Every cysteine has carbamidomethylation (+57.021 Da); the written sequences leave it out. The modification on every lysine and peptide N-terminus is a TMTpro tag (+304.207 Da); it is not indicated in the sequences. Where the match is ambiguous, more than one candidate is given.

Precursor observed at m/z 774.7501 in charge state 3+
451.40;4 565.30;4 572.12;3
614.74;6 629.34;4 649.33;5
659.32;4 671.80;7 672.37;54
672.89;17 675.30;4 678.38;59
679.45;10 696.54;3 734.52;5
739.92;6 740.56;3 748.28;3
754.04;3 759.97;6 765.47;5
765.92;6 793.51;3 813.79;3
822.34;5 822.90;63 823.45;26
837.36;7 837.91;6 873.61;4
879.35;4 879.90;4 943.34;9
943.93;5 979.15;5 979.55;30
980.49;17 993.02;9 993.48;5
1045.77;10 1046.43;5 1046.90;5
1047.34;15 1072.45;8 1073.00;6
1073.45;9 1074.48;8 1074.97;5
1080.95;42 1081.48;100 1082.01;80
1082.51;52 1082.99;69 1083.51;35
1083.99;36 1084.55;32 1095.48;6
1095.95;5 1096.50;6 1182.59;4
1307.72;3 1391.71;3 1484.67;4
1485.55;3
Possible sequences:
#1 GTGEFKDWDLGAVYR (0.99)
Molecular formula: C94[13C]14H162N22[15N]4O30
Theoretical neutral mass: 2321.2301 Da
Mass error: -0.7 ppm
Explained intensity: 28%
From protein: ferredoxin--NADP(+) reductase (KY5_0475c, A0A291Q1U0)
Residues: 303-317
Species: Streptomyces formicae
Peak identities:
565.30	y5
678.38	y6 +L
793.51	y7 +D
979.55	y8 +W
837.36	y11(2+) +FKD
649.33	b4
672.37	b7(2+) +FKD
765.47	b8(2+) +W
822.90	b9(2+) +D
943.34	b12(2+) +LGA
993.02	b13(2+) +V
679.45	y6 13C
980.49	y8 13C

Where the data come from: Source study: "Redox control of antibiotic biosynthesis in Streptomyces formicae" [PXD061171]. Material from Streptomyces formicae was analysed. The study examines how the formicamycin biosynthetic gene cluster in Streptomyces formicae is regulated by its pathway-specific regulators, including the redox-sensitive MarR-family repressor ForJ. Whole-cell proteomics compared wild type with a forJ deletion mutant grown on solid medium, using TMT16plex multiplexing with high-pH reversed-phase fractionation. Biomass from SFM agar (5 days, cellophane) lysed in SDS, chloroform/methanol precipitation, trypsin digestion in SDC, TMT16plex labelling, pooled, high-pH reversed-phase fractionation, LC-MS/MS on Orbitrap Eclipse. Experimental condition: material: whole-cell biomass; medium: SFM agar; time: 5 days growth. The sample was digested using trypsin. How were the spectra acquired? On Orbitrap Eclipse, using CID. Fragment m/z values are accurate only to about 0.5.